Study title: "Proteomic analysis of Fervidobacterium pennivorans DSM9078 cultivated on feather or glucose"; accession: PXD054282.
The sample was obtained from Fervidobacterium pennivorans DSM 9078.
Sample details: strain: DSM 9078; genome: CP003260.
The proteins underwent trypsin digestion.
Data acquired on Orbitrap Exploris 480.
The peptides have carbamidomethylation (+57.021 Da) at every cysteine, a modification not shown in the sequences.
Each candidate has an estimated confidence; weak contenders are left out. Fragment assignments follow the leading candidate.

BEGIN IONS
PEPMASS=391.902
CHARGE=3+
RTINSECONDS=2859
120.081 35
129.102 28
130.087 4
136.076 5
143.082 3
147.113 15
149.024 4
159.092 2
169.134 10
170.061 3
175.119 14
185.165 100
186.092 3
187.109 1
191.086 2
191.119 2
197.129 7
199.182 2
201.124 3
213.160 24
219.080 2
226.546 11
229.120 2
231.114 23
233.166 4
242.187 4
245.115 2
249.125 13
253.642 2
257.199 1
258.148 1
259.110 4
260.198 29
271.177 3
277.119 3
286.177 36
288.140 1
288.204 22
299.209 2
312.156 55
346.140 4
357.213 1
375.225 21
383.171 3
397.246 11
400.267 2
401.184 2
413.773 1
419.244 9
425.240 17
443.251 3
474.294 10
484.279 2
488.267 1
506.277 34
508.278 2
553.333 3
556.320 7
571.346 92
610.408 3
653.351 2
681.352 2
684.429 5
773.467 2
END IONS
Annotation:
* 129.10 = y1-H2O
* 130.09 = y1-NH3
* 147.11 = y1
* 242.19 = y2-H2O
* 260.20 = y2
* 286.18 = b3
* 357.21 = y3-H2O
* 375.23 = y3
* 397.25 = b4-NH3
* 474.29 = y4
Call: VVSKDGLVDIK picked at isotope +1
Confidence: toss-up, 45%
Alternative assignments: AFEVILKKPE - long shot, 10%